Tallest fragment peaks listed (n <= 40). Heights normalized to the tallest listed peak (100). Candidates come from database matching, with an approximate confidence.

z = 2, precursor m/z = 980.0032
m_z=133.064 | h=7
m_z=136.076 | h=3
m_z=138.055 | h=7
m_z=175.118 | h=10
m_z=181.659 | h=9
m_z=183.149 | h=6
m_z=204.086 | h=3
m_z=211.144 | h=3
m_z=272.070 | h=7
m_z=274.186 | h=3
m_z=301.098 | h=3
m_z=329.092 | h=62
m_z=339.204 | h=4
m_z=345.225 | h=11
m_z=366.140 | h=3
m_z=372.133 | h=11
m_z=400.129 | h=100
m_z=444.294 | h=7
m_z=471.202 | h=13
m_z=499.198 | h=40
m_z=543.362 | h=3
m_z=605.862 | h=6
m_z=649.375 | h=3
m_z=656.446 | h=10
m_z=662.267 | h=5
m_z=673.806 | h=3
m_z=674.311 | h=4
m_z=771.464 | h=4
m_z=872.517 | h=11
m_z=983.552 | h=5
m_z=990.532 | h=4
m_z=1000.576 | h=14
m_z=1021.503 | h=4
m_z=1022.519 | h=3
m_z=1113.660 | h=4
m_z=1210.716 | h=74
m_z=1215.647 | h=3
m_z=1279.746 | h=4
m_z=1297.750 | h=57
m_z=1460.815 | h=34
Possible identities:
  C[+39.9949]AGGAVYSPIQTDLVVAVR, 0.70
Ions assigned: 175.118 (y1), 274.186 (y2), 345.225 (y3), 444.294 (y4), 543.362 (y5), 656.446 (y6), 771.464 (y7), 872.517 (y8), 1000.576 (y9), 1113.660 (y10), 1210.716 (y11), 605.862 (y11++), 1297.750 (y12), 649.375 (y12++), 1460.815 (y13), 272.070 (b3), 329.092 (b4), 400.129 (b5), 499.198 (b6), 662.267 (b7), 983.552 (y9-NH3), 1279.746 (y12-H2O), 301.098 (a4), 372.133 (a5), 471.202 (a6), 183.149 (internal PI-CO), 211.144 (internal PI), 339.204 (internal PIQ), 136.076 (imm Y)

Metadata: Origin (species): Mycobacterium tuberculosis H37Rv. enzyme=trypsin. The data come from Orbitrap Eclipse.